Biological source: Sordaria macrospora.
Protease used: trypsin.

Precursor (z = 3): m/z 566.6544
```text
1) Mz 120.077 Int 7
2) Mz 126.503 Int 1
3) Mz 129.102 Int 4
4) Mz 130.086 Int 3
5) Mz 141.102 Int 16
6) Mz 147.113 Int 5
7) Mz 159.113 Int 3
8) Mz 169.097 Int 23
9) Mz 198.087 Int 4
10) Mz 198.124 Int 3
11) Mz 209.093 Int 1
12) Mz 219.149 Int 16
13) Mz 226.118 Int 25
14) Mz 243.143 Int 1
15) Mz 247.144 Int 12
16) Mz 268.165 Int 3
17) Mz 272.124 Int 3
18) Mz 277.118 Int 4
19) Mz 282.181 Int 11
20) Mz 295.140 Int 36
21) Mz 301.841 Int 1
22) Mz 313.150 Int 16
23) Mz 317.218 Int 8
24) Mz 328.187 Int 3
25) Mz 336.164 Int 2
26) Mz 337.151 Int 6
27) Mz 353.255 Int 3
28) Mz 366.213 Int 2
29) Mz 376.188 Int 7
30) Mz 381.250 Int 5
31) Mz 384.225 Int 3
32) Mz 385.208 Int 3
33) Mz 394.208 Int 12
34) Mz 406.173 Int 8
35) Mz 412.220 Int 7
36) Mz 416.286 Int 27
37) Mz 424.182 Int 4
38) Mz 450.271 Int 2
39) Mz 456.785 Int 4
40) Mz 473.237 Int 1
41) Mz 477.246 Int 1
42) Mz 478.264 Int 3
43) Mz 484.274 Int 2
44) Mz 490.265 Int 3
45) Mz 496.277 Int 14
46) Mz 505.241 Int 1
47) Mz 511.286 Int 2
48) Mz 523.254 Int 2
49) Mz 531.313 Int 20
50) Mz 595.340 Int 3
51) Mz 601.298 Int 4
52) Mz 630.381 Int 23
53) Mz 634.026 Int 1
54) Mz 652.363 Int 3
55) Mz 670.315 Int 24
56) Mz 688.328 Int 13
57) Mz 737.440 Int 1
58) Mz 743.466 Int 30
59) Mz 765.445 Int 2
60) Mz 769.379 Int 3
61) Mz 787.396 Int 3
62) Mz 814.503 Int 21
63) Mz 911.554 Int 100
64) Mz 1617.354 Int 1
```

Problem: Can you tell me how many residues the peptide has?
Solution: Residues: 16.

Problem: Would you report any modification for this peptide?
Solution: The answer is no.

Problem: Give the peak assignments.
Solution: y1 +K (147.113) | y3 +GL (317.218) | y3^2+ (159.113) | y4 +V (416.286) | y5 +D (531.313) | y6 +V (630.381) | y7 +L (743.466) | y8 +A (814.503) | y9 +P (911.554) | b2 +VF (247.144) | b3 +E (376.188) | b4 +P (473.237) | b5 +Q (601.298) | b6 +S (688.328) | b7 +V (787.396) | y1-H2O (129.102) | y1-NH3 (130.086) | b6-H2O (670.315) | a2 (219.149) | PA-CO internal (141.102) | PA internal (169.097) | PQ-CO internal (198.124) | PQ internal (226.118) | VPA internal (268.165) | DVG internal (272.124) | FE internal (277.118) | PAL internal (282.181) | PQS-H2O internal (295.140) | PQS internal (313.150) | LVD internal (328.187) | VPAL internal (381.250) | DVGL internal (385.208) | PQSV internal (412.220) | PALVD internal (496.277)

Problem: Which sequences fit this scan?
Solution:
1. VFEPQSVPALVDVGLK, 0.99

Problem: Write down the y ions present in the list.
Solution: y1, y3, y4, y5, y6, y7, y8 and y9.

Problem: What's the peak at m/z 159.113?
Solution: The peak at m/z 159.113 is y3^2+: the last 3 residues (GLK), charge 2+.